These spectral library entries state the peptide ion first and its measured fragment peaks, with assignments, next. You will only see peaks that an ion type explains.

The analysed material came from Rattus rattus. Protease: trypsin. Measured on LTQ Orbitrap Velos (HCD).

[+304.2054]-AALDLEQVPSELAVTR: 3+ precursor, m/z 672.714
101.071 / 5 imm. Q
102.055 / 6 imm. E
175.119 / 4 y1
185.092 / 3 internal PS
229.118 / 3 internal LD
240.098 / 6 internal EQ-H2O
243.134 / 5 internal LE
258.109 / 4 internal EQ
296.124 / 3 internal PSE-H2O
314.135 / 3 internal PSE
358.161 / 3 internal DLE
376.247 / 9 b1
427.218 / 3 internal PSEL
436.745 / 18 y8++
446.272 / 5 y4
447.283 / 12 b2
498.256 / 3 internal PSELA
559.357 / 8 y5
560.366 / 12 b3
675.395 / 50 b4
688.398 / 5 y6
775.431 / 12 y7
788.480 / 24 b5
854.473 / 4 y8-H2O
872.483 / 100 y8
917.522 / 21 b6
971.554 / 6 y9
1045.581 / 25 b7
1099.612 / 3 y10
1100.616 / 3 y10 isotope
1144.649 / 10 b8
Est. probability: 0.99

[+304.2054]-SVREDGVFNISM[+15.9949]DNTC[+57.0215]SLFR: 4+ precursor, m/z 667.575
102.055 / 7 imm. E
175.119 / 19 y1
262.119 / 8 internal FN
322.185 / 8 y2
446.245 / 27 b5++
474.756 / 20 b6++
522.293 / 10 y4
524.289 / 47 b7++
597.823 / 58 b8++
646.321 / 11 b9-NH3++
654.843 / 100 b9++
682.330 / 14 y5
783.383 / 14 y6
897.423 / 9 y7
994.436 / 8 y8-H2O
995.429 / 10 y8-NH3
1012.464 / 9 y8
Est. probability: 0.99